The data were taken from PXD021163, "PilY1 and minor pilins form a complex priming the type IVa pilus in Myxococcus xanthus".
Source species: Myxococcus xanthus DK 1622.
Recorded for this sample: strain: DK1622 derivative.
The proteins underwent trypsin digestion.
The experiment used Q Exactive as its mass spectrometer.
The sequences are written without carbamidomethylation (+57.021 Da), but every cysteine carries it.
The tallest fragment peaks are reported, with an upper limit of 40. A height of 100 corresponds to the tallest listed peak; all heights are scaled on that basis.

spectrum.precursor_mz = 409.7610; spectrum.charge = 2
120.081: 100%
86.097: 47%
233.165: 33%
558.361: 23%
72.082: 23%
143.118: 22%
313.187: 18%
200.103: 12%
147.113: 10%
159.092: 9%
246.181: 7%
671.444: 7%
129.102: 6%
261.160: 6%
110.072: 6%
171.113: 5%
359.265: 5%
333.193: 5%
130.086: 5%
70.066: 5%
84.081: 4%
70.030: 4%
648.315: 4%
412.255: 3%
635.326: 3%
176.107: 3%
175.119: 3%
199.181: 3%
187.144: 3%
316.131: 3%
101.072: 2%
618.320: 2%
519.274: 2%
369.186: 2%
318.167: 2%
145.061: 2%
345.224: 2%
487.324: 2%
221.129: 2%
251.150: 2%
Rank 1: FLAQLVK - firm
Mods: none; Molecular formula: C40H67N9O9; Cleavages seen: 6 of 6; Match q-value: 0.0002; Species: Myxococcus xanthus; Precursor neutral mass: 817.507 Da; Order not shown by the fragments: none
Fragment annotation: 72.082 -> imm V; 84.081 -> imm K-NH3; 86.097 -> imm L/I; 101.072 -> imm Q; 120.081 -> imm F; 129.102 -> y1-H2O+; 130.086 -> y1-NH3+; 147.113 -> y1+; 200.103 -> internal-AQ; 233.165 -> a2+; 246.181 -> y2+; 261.160 -> b2+; 313.187 -> internal-LAQ; 359.265 -> y3+; 412.255 -> internal-AQLV; 487.324 -> y4+; 558.361 -> y5+; 671.444 -> y6+